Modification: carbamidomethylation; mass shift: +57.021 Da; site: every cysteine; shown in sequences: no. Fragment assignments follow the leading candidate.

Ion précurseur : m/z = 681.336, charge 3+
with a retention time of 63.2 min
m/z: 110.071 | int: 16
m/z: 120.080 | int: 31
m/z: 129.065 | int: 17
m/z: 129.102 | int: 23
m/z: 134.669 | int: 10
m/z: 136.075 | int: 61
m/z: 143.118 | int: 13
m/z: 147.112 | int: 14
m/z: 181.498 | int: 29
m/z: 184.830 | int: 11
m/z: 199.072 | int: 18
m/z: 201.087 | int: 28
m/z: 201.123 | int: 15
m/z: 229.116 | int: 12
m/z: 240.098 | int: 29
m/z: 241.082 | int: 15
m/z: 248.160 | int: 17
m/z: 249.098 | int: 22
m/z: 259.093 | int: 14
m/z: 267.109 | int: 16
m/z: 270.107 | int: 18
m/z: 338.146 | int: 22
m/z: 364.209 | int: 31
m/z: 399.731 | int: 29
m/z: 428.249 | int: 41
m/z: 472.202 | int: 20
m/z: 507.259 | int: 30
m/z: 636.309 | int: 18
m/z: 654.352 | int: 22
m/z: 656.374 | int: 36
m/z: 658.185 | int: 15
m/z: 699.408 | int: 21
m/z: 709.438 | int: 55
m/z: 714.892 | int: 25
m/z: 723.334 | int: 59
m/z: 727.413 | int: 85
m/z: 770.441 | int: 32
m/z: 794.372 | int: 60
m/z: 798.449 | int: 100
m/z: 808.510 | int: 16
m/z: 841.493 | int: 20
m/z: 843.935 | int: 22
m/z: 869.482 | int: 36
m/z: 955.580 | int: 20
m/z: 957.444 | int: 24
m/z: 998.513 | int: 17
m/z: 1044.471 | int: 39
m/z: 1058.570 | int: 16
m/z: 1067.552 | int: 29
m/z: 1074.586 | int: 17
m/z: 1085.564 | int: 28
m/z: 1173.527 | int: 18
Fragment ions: 147.112 is y(1) +K, 248.160 is y(2) +T, 507.259 is y(4) +MQ, 636.309 is y(5) +E, 723.334 is y(6) +S, 794.372 is y(7) +A, 957.444 is y(8) +Y, 1044.471 is y(9) +S, 1173.527 is y(10) +E, 656.374 is b(6), 727.413 is b(7) +A, 364.209 is b(7)++, 798.449 is b(8) +A, 399.731 is b(8)++, 869.482 is b(9) +A, 998.513 is b(10) +E, 1085.564 is b(11) +S, 129.102 is y(1)-H2O, 120.080 is b(2)-NH3++, 1067.552 is b(11)-H2O, 841.493 is a(9), 129.065 is internal GA, 201.087 is internal AE, 136.075 is Imm-Y
Matches:
* RVETLGAAAESYASEMQTK, 0.99
Calculated monoisotopic mass: 2040.9786 Da
Explained intensity: 59%
Cleavages seen: 12 of 18
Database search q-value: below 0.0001
Protein: Uncharacterized protein (TGME49_265840, S8G7H9)
Location: 329-347
Protein's organism: Toxoplasma gondii

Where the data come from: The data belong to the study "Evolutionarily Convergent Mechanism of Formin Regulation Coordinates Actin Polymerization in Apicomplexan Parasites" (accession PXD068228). The sample comes from Toxoplasma gondii ME49. Conditions of this sample: strain: ME49; extract: in-gel tryptic digest. enzyme=trypsin. MS/MS acquired on Orbitrap Eclipse.